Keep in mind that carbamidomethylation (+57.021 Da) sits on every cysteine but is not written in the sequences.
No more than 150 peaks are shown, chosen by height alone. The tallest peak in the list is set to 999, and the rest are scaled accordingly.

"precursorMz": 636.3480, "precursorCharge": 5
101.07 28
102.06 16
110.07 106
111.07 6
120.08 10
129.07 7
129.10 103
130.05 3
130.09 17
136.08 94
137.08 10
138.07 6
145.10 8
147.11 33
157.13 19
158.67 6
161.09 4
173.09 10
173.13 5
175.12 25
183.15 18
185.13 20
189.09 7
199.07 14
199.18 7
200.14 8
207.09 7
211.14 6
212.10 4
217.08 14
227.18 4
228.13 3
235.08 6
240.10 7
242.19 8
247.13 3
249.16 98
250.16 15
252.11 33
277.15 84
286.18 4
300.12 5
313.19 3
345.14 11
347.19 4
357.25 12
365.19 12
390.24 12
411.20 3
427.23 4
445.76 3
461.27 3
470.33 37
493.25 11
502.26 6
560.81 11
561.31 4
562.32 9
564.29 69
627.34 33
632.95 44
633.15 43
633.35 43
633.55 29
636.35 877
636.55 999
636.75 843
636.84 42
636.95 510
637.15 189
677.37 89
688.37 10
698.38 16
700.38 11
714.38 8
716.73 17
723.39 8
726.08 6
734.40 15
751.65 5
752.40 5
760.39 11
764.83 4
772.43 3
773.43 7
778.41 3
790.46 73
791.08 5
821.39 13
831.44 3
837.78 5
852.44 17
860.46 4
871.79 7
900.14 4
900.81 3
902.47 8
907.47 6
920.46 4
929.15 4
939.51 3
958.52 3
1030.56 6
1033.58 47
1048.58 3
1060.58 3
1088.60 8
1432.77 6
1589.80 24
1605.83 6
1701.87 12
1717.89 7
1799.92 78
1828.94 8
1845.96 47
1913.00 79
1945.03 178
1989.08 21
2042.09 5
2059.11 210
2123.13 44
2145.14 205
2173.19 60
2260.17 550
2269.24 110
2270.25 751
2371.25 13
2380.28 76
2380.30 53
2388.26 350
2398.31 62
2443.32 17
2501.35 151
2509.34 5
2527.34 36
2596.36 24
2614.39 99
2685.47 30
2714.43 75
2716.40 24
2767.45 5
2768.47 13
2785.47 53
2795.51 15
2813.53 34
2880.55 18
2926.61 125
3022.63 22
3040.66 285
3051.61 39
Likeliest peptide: HNIQALLKDSIVQLCTARPERPMAFLR
Posterior probability: 99%
Chemical formula: C139H233N43O38S2 | Theoretical neutral mass: 3176.7063 Da | Explained intensity: 66% | Backbone bonds with an ion: 16 of 26 | Precursor neutral mass: 3176.704 Da
Fragment ions:
y1: 175.12
y6: 734.40
y7(2+): 445.76
y14: 1717.89
y15: 1845.96
y16: 1945.03
y18: 2145.14
y19: 2260.17
y20: 2388.26
y21: 2501.35
y23: 2685.47
y24: 2813.53
y25: 2926.61
y26: 3040.66
b2: 252.11
b3: 365.19
b4: 493.25
b4(2+): 247.13
b5: 564.29
b6: 677.37
b7: 790.46
b9: 1033.58
b10(2+): 560.81
y12-17(2+): 714.38
y15-17: 1828.94
y20-17: 2371.25
y24-18: 2795.51
y26-18: 3022.63
b2-17: 235.08
b3-18: 347.19
b7-17: 773.43
precursor-17(5+): 632.95
precursor(5+): 636.35
TA-28 internal: 145.10
AL-28 internal: 157.13
TA internal: 173.09
AL internal: 185.13
LL-28 internal: 199.18
NI-28 internal: 200.14
LL internal: 227.18
NI internal: 228.13
LK internal: 242.19
IQA internal: 313.19
imm. Q: 101.07
imm. E: 102.06
imm. H: 110.07
imm. F: 120.08
imm. H+i: 111.07
precursor-17(5+)+i: 633.15
precursor-17(5+)+2i: 633.35
precursor-17(5+)+3i: 633.55
precursor(5+)+i: 636.55
precursor(5+)+2i: 636.75
precursor(5+)+3i: 636.95

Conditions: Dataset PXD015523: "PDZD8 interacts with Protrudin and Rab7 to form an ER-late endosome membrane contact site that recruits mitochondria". The sample was taken from Homo sapiens. Sample details: strain: HCT116; material: cells; treatment: DSP crosslinking; extract: immunoprecipitation, on-bead tryptic digest. The proteins underwent trypsin digestion. Instrument for these spectra: Q Exactive Plus. Multiply charged fragments may be listed at their singly charged m/z, since the data were charge-deconvoluted.